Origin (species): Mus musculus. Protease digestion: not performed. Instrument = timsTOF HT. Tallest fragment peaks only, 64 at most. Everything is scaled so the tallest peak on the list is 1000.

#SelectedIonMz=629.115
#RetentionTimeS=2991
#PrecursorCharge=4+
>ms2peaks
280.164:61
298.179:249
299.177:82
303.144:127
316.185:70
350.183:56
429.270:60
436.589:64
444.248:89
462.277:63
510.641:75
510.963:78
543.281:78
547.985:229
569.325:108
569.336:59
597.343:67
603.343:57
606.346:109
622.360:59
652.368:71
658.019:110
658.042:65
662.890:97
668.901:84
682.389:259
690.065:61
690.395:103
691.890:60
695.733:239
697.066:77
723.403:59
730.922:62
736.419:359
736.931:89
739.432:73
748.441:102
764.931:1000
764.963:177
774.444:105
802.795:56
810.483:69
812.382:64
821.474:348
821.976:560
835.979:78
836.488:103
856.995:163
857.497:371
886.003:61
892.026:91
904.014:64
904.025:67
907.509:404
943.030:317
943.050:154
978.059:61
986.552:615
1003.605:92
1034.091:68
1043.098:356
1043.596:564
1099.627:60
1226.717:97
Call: LTTILSATALGFLAHKRGLFVHF, 99%
Modifications: none
Molecular formula: C120H189N31O28
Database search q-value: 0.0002
Organism: Mus musculus
Observed mass: 2512.431 Da
Fragment annotation: b3-H2O+ 298.179, y2+ 303.144, b3+ 316.185, b4+ 429.270, y14+++ 547.985, y10++ 606.346, y18+++ 658.042, y11++ 662.890, y19+++ 695.733, y12++ 736.419, y13++ 764.931, y14++ 821.474, y14++ M+1 821.976, y15++ 856.995, y16++ 907.509, y17++ 943.030, y18++ 986.552, y19-H2O++ 1034.091, y19++ 1043.098, y19++ M+1 1043.596, y20++ 1099.627